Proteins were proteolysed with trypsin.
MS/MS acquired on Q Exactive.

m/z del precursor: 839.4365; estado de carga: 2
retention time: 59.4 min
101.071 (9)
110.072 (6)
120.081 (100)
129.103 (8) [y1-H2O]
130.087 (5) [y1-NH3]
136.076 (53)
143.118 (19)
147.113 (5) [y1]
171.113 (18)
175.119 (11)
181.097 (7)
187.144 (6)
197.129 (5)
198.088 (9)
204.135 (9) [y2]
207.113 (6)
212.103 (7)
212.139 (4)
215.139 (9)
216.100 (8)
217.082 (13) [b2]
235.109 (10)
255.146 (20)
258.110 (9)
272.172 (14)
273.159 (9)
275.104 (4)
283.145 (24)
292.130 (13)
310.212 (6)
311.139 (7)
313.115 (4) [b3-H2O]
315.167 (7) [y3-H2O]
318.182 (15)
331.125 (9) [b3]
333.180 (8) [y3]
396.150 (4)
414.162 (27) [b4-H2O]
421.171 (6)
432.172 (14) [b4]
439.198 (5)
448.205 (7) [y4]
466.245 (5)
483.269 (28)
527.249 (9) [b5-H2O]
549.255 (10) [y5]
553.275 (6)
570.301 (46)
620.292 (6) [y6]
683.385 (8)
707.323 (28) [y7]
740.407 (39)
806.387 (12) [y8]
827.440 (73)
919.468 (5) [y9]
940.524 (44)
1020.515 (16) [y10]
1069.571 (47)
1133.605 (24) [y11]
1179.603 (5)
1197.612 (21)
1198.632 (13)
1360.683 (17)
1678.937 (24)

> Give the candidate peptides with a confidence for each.
TDNTIITLVSATDEGK
Assignment confidence: high, 99%
Likely co-fragmented peptide: GIFYQELSGISPNPR, charge 2, m/z 839.43; its peaks: b2 171.113, y1 175.119, y2 272.172, b3 318.182, y4 483.269, y5 570.301, y6 683.385, y7 740.407, y8 827.440, y9 940.524, y10 1069.571, y12 1360.683